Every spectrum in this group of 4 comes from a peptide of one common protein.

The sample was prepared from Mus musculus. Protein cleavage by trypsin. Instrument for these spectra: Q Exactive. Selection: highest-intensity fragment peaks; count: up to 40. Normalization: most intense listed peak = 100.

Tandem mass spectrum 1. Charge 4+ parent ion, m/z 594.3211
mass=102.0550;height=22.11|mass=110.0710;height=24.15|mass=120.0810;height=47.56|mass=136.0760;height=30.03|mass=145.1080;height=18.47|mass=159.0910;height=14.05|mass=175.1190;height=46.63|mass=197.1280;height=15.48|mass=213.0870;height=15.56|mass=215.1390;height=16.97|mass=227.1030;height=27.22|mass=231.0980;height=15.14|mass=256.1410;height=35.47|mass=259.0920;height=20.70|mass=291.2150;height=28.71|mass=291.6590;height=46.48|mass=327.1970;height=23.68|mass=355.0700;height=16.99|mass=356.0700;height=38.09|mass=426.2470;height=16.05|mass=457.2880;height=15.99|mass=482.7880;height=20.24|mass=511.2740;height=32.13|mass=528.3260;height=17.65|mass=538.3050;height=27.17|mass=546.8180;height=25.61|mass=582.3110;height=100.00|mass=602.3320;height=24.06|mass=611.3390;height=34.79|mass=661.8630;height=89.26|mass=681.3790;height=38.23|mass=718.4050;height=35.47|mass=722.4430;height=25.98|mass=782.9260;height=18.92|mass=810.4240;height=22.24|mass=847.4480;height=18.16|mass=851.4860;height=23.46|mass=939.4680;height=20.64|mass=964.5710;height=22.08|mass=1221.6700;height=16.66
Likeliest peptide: [+144.1021]-HTQAVEELTEQLEQFK[+144.1021]R (prob. 99%)
Fragment ions:
582.31  b4
661.86  y9^2+
120.08  immonium F
175.12  y1
291.66  b4^2+
681.38  b5
256.14  b3^2+
718.41  y10^2+
611.34  y8^2+
511.27  b3
538.31  y7-NH3^2+
722.44  y4
546.82  y7^2+
110.07  immonium H
602.33  y8-H2O^2+
851.49  y5
810.42  b6
102.06  immonium E
964.57  y6
259.09  EE internal
939.47  b7
482.79  y6^2+
782.93  y11^2+
145.11  cleaved tag
847.45  y12^2+
215.14  LT internal
1221.67  y8
426.25  y5^2+
213.09  TE-H2O internal
197.13  LT-H2O internal
231.10  TE internal

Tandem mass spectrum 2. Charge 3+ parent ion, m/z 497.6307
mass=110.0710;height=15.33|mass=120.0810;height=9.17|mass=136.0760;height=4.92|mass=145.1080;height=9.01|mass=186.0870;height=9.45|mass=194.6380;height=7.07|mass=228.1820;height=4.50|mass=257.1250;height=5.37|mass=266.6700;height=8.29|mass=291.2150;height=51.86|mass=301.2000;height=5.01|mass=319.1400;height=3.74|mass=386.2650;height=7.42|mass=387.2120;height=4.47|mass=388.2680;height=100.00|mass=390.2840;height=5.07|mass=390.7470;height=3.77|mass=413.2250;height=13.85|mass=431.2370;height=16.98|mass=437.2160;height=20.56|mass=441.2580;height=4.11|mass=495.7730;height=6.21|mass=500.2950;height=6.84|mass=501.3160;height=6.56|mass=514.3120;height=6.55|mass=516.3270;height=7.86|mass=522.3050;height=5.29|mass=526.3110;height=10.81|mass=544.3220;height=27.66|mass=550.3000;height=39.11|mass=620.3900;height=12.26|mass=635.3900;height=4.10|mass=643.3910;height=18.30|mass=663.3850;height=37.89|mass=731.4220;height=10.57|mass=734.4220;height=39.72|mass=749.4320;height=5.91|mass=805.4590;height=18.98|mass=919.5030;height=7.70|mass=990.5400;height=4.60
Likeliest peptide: [+144.1021]-YEILAANAIPK[+144.1021] (prob. 99%)
Fragment ions:
388.27  y2
291.22  y1
734.42  b5
550.30  b3
663.39  b4
437.22  b2
805.46  b6
186.09  AN internal
145.11  cleaved tag
919.50  b7
194.64  y2^2+
257.13  AAN internal
522.31  a3
136.08  immonium Y
990.54  b8
635.39  a4

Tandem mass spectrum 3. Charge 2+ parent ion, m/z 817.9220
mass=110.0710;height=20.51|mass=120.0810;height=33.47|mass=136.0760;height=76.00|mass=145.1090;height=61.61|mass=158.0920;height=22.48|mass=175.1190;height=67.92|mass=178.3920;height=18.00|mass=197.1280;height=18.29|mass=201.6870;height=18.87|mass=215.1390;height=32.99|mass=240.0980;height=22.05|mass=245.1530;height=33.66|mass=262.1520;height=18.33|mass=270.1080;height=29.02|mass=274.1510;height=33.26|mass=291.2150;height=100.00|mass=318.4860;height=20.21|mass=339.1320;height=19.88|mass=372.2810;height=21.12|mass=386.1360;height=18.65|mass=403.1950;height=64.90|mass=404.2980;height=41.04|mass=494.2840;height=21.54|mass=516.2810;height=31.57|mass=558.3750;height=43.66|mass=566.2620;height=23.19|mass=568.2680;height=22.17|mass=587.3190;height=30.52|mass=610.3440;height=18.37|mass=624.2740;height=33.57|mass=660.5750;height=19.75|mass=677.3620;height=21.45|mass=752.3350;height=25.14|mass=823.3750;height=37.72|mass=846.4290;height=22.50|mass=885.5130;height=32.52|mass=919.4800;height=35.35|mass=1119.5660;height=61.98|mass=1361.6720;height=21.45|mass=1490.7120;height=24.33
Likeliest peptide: [+144.1021]-EELAEELASSLSGR (prob. 99%)
Fragment ions:
175.12  y1
403.20  b2
1119.57  y11
145.11  cleaved tag
919.48  y9
274.15  b1
516.28  b3
587.32  b4
158.09  y1-NH3
677.36  y7
1361.67  y13

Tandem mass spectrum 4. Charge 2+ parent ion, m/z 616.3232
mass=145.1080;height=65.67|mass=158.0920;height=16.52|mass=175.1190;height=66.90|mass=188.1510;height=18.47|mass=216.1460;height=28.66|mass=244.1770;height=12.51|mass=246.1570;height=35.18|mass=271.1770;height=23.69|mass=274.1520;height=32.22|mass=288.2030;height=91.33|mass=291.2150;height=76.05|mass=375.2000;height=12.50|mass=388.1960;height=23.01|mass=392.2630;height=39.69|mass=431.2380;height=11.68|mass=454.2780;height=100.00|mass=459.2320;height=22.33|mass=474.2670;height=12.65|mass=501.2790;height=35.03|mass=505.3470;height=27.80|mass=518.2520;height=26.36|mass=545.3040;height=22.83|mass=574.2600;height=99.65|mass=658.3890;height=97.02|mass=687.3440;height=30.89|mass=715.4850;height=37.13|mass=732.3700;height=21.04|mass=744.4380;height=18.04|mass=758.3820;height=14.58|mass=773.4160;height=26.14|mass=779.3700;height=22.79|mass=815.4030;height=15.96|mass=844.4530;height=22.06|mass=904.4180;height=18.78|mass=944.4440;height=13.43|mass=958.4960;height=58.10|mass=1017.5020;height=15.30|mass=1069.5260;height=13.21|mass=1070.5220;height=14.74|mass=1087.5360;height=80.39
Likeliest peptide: [+144.1021]-ENADLAGELR (prob. 99%)
Fragment ions:
574.26  b4
658.39  y6
288.20  y2
175.12  y1
145.11  cleaved tag
958.50  y9
246.16  a1
274.15  b1
687.34  b5
773.42  y7
271.18  y2-NH3
388.20  b2
545.30  y5
459.23  b3
844.45  y8
158.09  y1-NH3
815.40  b7
758.38  b6
944.44  b8
474.27  y4
431.24  a3

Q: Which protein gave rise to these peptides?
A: Myosin-11 (Myh11, O08638).